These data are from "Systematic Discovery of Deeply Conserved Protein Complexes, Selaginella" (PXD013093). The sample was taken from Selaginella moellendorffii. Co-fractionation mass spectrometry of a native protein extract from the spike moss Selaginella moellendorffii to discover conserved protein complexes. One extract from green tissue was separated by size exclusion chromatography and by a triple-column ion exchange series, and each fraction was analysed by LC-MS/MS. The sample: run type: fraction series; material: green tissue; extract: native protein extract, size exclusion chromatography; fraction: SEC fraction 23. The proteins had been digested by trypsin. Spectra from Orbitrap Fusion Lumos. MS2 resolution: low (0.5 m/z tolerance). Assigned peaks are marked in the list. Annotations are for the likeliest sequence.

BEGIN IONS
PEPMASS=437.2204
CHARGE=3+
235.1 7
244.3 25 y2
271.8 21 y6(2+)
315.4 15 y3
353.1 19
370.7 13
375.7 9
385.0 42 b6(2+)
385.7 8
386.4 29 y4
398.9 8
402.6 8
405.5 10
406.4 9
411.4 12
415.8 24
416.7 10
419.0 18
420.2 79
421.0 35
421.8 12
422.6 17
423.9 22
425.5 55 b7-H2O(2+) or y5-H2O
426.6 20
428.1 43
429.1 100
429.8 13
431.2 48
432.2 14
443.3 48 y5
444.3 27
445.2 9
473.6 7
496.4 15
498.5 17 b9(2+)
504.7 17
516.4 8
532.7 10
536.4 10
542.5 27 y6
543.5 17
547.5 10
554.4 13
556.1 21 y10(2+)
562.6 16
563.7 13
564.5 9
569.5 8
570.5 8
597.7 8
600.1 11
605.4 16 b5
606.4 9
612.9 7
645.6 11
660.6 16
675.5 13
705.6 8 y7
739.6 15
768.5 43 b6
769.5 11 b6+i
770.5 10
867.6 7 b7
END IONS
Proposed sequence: AKM[Oxidation]EEYVGAAPK - high
Precursor error: +0.7 ppm
Intensity explained: 31%
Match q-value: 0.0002
Measured neutral mass: 1308.639 Da